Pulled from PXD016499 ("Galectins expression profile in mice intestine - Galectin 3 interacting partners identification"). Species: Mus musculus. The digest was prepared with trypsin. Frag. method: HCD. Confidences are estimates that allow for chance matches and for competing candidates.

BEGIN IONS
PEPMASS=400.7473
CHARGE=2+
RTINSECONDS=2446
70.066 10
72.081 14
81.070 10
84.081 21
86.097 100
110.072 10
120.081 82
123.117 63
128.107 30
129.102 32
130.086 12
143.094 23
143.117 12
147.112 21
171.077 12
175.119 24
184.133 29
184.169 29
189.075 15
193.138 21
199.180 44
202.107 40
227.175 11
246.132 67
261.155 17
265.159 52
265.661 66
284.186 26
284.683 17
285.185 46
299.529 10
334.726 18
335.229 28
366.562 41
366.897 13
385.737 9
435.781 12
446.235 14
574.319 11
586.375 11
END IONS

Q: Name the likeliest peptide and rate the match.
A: LLEAINK
Match confidence: 85%
Competing matches: something unlisted (15%)

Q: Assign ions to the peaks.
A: imm. K-NH3 at 84.081 | imm. L/I at 86.097 | y1-H2O at 129.102 | y1-NH3 at 130.086 | y1 at 147.112 | a2 at 199.180 | b2 at 227.175 | y2 at 261.155 | y5 at 574.319